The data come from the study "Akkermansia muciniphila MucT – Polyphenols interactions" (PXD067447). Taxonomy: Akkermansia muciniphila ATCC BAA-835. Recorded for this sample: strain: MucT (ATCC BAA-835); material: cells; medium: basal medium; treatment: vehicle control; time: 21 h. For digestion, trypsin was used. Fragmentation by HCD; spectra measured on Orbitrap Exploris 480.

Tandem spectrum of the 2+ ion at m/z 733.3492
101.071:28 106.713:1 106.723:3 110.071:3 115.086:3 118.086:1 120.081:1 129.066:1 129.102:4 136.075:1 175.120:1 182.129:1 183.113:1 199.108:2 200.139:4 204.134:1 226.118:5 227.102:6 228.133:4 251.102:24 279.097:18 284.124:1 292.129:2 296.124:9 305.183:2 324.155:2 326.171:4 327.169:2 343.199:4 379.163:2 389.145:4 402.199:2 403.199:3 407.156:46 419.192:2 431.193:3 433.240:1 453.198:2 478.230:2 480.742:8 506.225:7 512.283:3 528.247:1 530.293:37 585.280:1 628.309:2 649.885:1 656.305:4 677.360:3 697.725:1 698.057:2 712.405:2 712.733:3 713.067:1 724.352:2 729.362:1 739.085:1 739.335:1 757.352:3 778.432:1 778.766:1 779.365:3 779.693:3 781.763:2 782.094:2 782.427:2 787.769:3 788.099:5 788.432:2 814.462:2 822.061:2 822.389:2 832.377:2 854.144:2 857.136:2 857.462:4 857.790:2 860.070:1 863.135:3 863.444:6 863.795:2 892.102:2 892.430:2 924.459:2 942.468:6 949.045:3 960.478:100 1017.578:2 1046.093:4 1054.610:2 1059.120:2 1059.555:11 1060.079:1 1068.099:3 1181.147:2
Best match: DYQVPEGFPGATGK, 99%
Mods: none
Elemental formula: C66H96N16O22
Calculated mass: 1464.6885 Da
Precursor mass error: -3.2 ppm
Explained intensity: 72%
Bonds covered: 8 of 13
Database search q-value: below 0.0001
Taxon: Akkermansia muciniphila
Neutral mass: 1464.684 Da
Peak identities: 960.478 -> y10, 407.156 -> b3, 530.293 -> y6, 101.071 -> immonium Q, 251.102 -> a2, 279.097 -> b2, 1059.555 -> y11, 480.742 -> y10++, 506.225 -> b4, 227.102 -> PE internal, 942.468 -> y10-H2O, 226.118 -> PGA internal, 129.102 -> y1-H2O, 200.139 -> QV-CO internal, 326.171 -> VPE internal, 228.133 -> QV internal, 389.145 -> b3-H2O, 512.283 -> y6-H2O, 677.360 -> y7, 431.193 -> PEGF internal, 305.183 -> y3, 292.129 -> YQ internal, 199.108 -> PE-CO internal, 478.230 -> a4, 724.352 -> parent-H2O++, 327.169 -> PGAT internal, 379.163 -> a3, 136.075 -> immonium Y, 204.134 -> y2, 129.066 -> GA internal, 284.124 -> PEG internal, 120.081 -> immonium F, 433.240 -> y5, 528.247 -> PEGFP internal